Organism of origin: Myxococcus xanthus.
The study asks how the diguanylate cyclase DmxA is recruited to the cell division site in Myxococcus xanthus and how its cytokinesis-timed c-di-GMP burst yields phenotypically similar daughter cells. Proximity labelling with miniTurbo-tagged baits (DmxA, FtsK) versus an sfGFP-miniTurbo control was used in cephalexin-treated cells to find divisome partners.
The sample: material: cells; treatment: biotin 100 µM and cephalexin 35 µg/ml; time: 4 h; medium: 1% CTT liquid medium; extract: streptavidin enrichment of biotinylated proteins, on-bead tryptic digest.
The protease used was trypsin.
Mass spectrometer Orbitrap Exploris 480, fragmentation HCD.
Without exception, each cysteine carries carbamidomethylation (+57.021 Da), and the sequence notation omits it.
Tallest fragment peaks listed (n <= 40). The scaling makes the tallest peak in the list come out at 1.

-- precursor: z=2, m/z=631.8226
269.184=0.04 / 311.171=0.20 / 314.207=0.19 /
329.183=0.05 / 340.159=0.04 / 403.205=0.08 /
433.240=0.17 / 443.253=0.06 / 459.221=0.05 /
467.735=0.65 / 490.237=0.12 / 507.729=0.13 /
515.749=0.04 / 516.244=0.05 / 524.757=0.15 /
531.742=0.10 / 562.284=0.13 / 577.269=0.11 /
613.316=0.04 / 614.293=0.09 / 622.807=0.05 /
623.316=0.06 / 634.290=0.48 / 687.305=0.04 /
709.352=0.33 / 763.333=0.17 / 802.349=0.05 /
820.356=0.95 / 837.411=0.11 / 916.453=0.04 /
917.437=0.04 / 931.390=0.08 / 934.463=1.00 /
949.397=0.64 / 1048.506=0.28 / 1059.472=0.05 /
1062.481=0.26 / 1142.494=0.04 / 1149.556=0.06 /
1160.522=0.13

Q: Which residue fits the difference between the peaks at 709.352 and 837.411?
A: Gap 128.059: glutamine (Q), residue mass 128.059.

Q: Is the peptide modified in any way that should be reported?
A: No, nothing to report.

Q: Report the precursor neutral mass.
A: 1261.631 Da, i.e. (m/z − 1.00728) × 2.

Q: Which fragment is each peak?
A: b(3)-H2O 311.17 | b(3) 329.18 | int NPQ 340.16 | y(4) 433.24 | y(8)-NH3++ 459.22 | y(8)++ 467.74 | y(9)-H2O++ 515.75 | y(9)-NH3++ 516.24 | y(9)++ 524.76 | y(5) 562.28 | parent-NH3++ 623.32 | y(6) 709.35 | y(7) 837.41 | y(8)-H2O 916.45 | y(8)-NH3 917.44 | y(8) 934.46 | y(9) 1048.51 | y(10) 1149.56

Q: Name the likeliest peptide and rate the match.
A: LTNPQFEGQTK (prob. 0.99)
Probably co-isolated: SLLEGEGSSGGGGR, 2+, precursor 631.80. Ions: b(3) 314.21 | y(5) 403.21 | b(4) 443.25 | y(6) 490.24 | y(7) 577.27 | y(8) 634.29 | y(9) 763.33 | y(10) 820.36 | y(11) 949.40 | y(12) 1062.48